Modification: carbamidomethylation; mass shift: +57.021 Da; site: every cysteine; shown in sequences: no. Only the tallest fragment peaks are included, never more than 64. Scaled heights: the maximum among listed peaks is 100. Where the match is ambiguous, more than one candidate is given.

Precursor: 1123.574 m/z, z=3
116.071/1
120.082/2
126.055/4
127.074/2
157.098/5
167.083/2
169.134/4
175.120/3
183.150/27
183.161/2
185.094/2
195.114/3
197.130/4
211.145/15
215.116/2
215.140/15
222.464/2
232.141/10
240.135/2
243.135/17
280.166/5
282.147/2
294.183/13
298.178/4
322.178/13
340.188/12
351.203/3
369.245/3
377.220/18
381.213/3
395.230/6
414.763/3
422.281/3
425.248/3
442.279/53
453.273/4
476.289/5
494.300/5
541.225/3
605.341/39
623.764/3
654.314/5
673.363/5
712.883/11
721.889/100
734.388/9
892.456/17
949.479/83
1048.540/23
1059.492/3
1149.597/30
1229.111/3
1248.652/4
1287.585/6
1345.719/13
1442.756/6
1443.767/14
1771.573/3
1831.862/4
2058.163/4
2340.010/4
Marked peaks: 175.120 [y1 +R] | 232.141 [y2 +G] | 442.279 [y4 +PL] | 605.341 [y5 +Y] | 734.388 [y6 +E] | 892.456 [y8 +GT] | 949.479 [y9 +G] | 1048.540 [y10 +V] | 1149.597 [y11 +T] | 1345.719 [y13 +PV] | 673.363 [y13^2] | 721.889 [y14^2 +P] | 243.135 [b2 +EI] | 340.188 [b3 +P] | 453.273 [b4 +L] | 215.116 [y2-17] | 712.883 [y14-18^2] | 322.178 [b3-18] | 215.140 [a2] | 157.098 [int VG] | 167.083 [int PS-18] | 169.134 [int PV-28] | 183.150 [int IP-28] | 185.094 [int PS] | 195.114 [int PP] | 197.130 [int PV] | 211.145 [int IP] | 280.166 [int PVT-18] | 282.147 [int SPP] | 294.183 [int PPV] | 298.178 [int PVT] | 381.213 [int VSPP] | 395.230 [int PPVT] | 494.300 [int PPVTV] | 120.082 [imm F]
Leading candidate: EIPLPGPSSLDSFGN[+0.9840]LDVSPPVTVGGTEYPLGR
Probability correct: 65%
Alternatives: EIPLPGPSSLDSFGNLDVSPPVTVGGTEYPLGR picked at isotope +1, probability 20%
Protein: Protein-arginine deiminase type-1 (PADI1, Q9ULC6)
Location: 397-429
Precursor neutral mass: 3367.700 Da

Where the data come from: Sample species: Homo sapiens. The digestion used trypsin. These are HCD spectra.